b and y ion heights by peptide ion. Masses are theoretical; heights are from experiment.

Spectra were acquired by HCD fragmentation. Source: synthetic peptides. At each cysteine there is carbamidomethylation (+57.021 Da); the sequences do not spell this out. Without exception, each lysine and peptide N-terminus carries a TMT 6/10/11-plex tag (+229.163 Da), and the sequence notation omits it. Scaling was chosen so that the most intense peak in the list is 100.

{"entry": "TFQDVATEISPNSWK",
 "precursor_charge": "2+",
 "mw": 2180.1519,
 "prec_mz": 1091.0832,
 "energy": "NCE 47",
 "mz": [331.218, 376.276, 478.286, 562.355, 606.345, 649.387, 721.372, 820.440, 860.483, 891.477, 947.515, 992.525, 1121.568],
 "int": [53, 27, 21, 8, 18, 14, 100, 15, 3, 10, 1, 4, 2],
 "annotation": ["b1+", "y1+", "b2+", "y2+", "b3+", "y3+", "b4+", "b5+", "y5+", "b6+", "y6+", "b7+", "b8+"]}

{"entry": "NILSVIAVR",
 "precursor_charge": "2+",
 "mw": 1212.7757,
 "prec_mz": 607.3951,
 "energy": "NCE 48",
 "mz": [175.119, 274.187, 344.213, 345.224, 457.297, 458.309, 557.377, 570.381, 644.409, 657.413, 756.482, 757.493, 869.566, 870.577, 940.603],
 "int": [100, 11, 88, 17, 54, 14, 4, 32, 10, 63, 23, 16, 6, 7, 2],
 "annotation": ["y1+", "y2+", "b1+", "y3+", "b2+", "y4+", "y5+", "b3+", "y6+", "b4+", "b5+", "y7+", "b6+", "y8+", "b7+"]}

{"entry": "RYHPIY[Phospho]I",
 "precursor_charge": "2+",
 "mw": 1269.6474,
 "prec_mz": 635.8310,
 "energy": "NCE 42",
 "mz": [375.132, 386.271, 392.227, 448.769, 488.216, 549.335, 570.284, 585.268, 686.394],
 "int": [11, 29, 100, 54, 11, 17, 8, 27, 50],
 "annotation": ["y2+", "b1+", "b4++", "b5++", "y3+", "b2+", "b6++", "y4+", "b3+"]}

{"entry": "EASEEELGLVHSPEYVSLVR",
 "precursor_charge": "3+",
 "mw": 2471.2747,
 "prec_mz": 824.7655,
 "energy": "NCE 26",
 "mz": [175.119, 274.187, 359.213, 387.271, 430.250, 474.303, 481.769, 517.282, 525.285, 573.372, 593.814, 643.349, 646.325, 699.891, 712.367, 728.401, 736.435, 755.883, 775.367, 784.943],
 "int": [66, 6, 24, 6, 18, 16, 8, 20, 8, 14, 78, 18, 46, 4, 100, 18, 40, 96, 70, 14],
 "annotation": ["y1+", "y2+", "b1+", "y3+", "b2+", "y4+", "y8++", "b3+", "y9++", "y5+", "y10++", "y11++", "b4+", "y12++", "b11++", "y13++", "y6+", "b12++", "b5+", "y14++"]}

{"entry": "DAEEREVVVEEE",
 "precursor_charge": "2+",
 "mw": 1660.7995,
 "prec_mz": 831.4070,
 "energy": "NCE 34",
 "mz": [148.060, 277.103, 345.197, 416.234, 480.235, 529.769, 545.277, 579.304, 628.838, 674.319, 693.359, 757.880, 988.495, 1058.532, 1117.537, 1157.600, 1256.668, 1317.617],
 "int": [25, 7, 59, 12, 25, 50, 33, 81, 56, 29, 100, 51, 15, 7, 20, 15, 6, 32],
 "annotation": ["y1+", "y2+", "b1+", "b2+", "b6++", "b7++", "b3+", "b8++", "b9++", "b4+", "b10++", "b11++", "y8+", "b7+", "y9+", "b8+", "b9+", "y11+"]}

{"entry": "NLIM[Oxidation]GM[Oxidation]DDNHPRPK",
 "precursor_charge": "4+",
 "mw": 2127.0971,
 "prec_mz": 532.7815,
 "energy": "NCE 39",
 "mz": [344.213, 363.745, 376.276, 432.274, 457.297, 471.237, 473.328, 489.296, 546.809, 570.381, 604.323, 677.840, 706.351, 717.417, 774.438, 779.869],
 "int": [50, 20, 3, 9, 100, 1, 12, 34, 18, 34, 26, 3, 8, 2, 3, 2],
 "annotation": ["b1+", "y4++", "y1+", "y5++", "b2+", "y10+++", "y2+", "y6++", "y7++", "b3+", "y8++", "y9++", "y10++", "b4+", "b5+", "y11++"]}

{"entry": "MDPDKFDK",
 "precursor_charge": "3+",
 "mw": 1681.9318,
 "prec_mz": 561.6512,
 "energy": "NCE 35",
 "mz": [361.211, 376.276, 476.238, 491.303, 498.318, 523.291, 555.832, 596.825, 604.358, 638.371, 654.339, 661.871, 688.317],
 "int": [10, 30, 77, 5, 46, 2, 3, 2, 100, 6, 15, 6, 15],
 "annotation": ["b1+", "y1+", "b2+", "y2+", "y4++", "b5++", "y5++", "b6++", "y6++", "y3+", "b7++", "y7++", "b4+"]}

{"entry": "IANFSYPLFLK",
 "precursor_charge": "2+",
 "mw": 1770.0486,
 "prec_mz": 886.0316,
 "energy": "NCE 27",
 "mz": [343.254, 376.276, 414.291, 423.786, 489.360, 528.334, 636.428, 675.403, 749.512, 762.435, 846.565, 925.498, 1009.628, 1096.660, 1135.635, 1243.729, 1282.703, 1357.772, 1395.787, 1428.809],
 "int": [100, 90, 56, 2, 43, 42, 26, 41, 4, 36, 92, 54, 14, 17, 7, 6, 6, 6, 4, 6],
 "annotation": ["b1+", "y1+", "b2+", "y5++", "y2+", "b3+", "y3+", "b4+", "y4+", "b5+", "y5+", "b6+", "y6+", "y7+", "b8+", "y8+", "b9+", "y9+", "b10+", "y10+"]}